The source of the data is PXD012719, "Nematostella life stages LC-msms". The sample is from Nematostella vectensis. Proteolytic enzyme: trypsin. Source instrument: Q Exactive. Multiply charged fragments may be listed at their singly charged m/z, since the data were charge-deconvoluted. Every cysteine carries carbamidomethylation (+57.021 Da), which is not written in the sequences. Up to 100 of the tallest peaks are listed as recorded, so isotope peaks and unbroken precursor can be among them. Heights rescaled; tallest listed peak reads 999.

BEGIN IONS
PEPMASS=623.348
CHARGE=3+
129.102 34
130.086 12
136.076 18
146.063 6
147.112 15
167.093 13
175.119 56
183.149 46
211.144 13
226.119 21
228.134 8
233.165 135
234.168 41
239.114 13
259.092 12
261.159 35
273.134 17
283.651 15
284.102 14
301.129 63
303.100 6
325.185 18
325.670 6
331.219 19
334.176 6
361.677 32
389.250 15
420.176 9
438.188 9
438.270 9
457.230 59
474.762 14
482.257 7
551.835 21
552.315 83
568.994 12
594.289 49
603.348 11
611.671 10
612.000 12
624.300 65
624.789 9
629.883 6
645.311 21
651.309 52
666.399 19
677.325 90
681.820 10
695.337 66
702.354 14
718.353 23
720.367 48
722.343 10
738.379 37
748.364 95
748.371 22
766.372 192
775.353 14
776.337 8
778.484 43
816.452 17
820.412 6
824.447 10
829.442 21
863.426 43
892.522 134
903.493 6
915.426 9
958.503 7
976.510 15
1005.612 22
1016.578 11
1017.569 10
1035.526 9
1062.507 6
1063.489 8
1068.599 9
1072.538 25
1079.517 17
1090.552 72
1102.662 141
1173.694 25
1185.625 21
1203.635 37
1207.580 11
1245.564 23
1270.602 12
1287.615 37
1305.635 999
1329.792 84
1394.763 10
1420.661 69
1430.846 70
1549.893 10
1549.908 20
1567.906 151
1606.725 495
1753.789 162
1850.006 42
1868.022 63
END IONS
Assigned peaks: 175.119 (y1), 389.250 (y3), 552.315 (y4), 778.484 (y6), 892.522 (y7), 1005.612 (y8), 1102.662 (y9), 551.835 (y9(2+)), 1173.694 (y10), 457.230 (b3), 594.289 (b4), 695.337 (b5), 766.372 (b6), 863.426 (b7), 976.510 (b8), 1090.552 (b9), 1203.635 (b10), 677.325 (b5-18), 748.364 (b6-18), 958.503 (b8-18), 1072.538 (b9-18), 1185.625 (b10-18), 738.379 (a6), 1868.022 (prec), 325.185 (int. PIN), 438.188 (int. YHH), 438.270 (int. PINL), 136.076 (imm(Y))
Proposed peptide: RYHHTAPINLLYTLR
How sure: 0.99
Elemental formula: C86H134N26O21
Monoisotopic mass: 1867.0217 Da
Intensity explained: 31%
Bond coverage: 11 of 14